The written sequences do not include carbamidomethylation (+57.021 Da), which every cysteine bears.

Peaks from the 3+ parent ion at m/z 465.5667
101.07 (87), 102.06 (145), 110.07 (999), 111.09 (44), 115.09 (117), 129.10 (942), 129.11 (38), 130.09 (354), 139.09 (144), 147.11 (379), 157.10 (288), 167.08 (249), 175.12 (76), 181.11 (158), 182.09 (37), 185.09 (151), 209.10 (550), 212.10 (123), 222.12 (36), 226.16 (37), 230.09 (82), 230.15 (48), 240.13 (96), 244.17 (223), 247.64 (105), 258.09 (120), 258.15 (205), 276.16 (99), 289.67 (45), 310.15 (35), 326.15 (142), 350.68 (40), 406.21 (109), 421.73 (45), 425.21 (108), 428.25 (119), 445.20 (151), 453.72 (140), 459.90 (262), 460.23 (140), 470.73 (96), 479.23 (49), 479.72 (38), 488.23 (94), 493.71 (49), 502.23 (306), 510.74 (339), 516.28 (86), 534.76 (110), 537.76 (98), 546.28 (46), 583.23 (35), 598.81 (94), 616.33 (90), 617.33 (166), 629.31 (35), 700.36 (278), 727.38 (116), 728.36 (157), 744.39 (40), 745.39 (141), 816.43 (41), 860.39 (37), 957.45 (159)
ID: HATKPCPNNVEK
Estimated confidence: confident, 99%
Could also be: none in contention
Modifications: only the fixed ones
Chemical formula: C58H95N19O19S
Monoisotopic mass: 1393.6772 Da
Mass error: +0.7 ppm
Bond coverage: 10 of 11
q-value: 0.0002
Source protein: Tubulointerstitial nephritis antigen (TINAG, Q9UJW2)
Location: 333-344
Taxon: Homo sapiens
Measured neutral mass: 1393.678 Da
Identified fragments:
101.07 87 unknown
102.06 145 imm. E
110.07 999 imm. H
111.09 44 unknown
115.09 117 unknown
129.10 942 y1-H2O+
129.11 38 unknown
130.09 354 y1-NH3+
139.09 144 unknown
147.11 379 y1+
157.10 288 unknown
167.08 249 unknown
175.12 76 unknown
181.11 158 a2+
182.09 37 unknown
185.09 151 unknown
209.10 550 b2+
212.10 123 internal PN
222.12 36 unknown
226.16 37 internal KP
230.09 82 internal PC-CO
230.15 48 internal TK
240.13 96 unknown
244.17 223 unknown
247.64 105 unknown
258.09 120 internal PC
258.15 205 y2-H2O+
276.16 99 y2+
289.67 45 unknown
310.15 35 b3+
326.15 142 internal PNN
350.68 40 y6++
406.21 109 unknown
421.73 45 unknown
425.21 108 internal PNNV
428.25 119 unknown
445.20 151 b8-NH3++
453.72 140 b8++
459.90 262 unknown
460.23 140 unknown
470.73 96 unknown
479.23 49 y8++
479.72 38 unknown
488.23 94 unknown
493.71 49 unknown
502.23 306 b9-NH3++
510.74 339 b9++
516.28 86 unknown
534.76 110 y9-NH3++
537.76 98 unknown
546.28 46 unknown
583.23 35 internal PCPNN
598.81 94 unknown
616.33 90 unknown
617.33 166 unknown
629.31 35 y11++
700.36 278 y6+
727.38 116 unknown
728.36 157 unknown
744.39 40 unknown
745.39 141 unknown
816.43 41 unknown
860.39 37 y7+
957.45 159 y8+

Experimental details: The sample originates from Homo sapiens. The sample: run type: fraction series; material: kidney cortex biopsy, pooled; fraction: gel slice 13. Digestion: trypsin. Measured on Q Exactive HF.